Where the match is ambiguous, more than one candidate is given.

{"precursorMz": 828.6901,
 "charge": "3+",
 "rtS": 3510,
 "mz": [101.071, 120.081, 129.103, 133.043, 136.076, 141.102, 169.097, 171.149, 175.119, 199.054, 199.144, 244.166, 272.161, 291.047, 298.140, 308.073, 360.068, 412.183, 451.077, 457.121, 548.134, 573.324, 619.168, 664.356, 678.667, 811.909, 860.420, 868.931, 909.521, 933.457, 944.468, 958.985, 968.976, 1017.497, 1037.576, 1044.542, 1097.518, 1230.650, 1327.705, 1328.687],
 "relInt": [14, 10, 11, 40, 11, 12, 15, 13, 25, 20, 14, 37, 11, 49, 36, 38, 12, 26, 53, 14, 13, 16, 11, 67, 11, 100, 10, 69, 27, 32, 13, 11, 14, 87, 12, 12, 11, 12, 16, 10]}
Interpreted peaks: 101.07 [immonium Q]; 120.08 [immonium F]; 133.04 [immonium C(cam)]; 136.08 [immonium Y]; 141.10 [internal PA-CO]; 169.10 [internal PA]; 175.12 [y1]; 291.05 [b2]; 298.14 [internal PAE]; 308.07 [internal M(+15.99)C(+57.02)]; 412.18 [internal PAEN]; 451.08 [b3]; 548.13 [b4]; 619.17 [b5]; 678.67 [y17 3+]; 811.91 [y13 2+]; 860.42 [y14-NH3 2+]; 868.93 [y14 2+]; 909.52 [y7]; 933.46 [y15 2+]; 968.98 [y16 2+]; 1017.50 [y17 2+]; 1037.58 [y8]; 1097.52 [y18 2+]
Top hit: C(+39.99)M(+15.99)C(+57.02)PAENPGC(+57.02)RDQPFTILYR - possible

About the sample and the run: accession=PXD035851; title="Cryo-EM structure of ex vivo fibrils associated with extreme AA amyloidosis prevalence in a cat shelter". Source organism: Felis catus. Kidney amyloid fibrils extracted by collagenase digestion, Tris-EDTA homogenisation and water extraction; urea/DTT solubilised, alkylated, trypsin digested, C18 cleanup; nanoLC C18 70 min gradient, Q Exactive positive mode, top-10 HCD DDA. Experimental condition: strain: domestic short hair; material: kidney; health: AA amyloidosis with renal failure; setting: animal shelter. The digest was prepared with trypsin. Acquired on Q Exactive with HCD.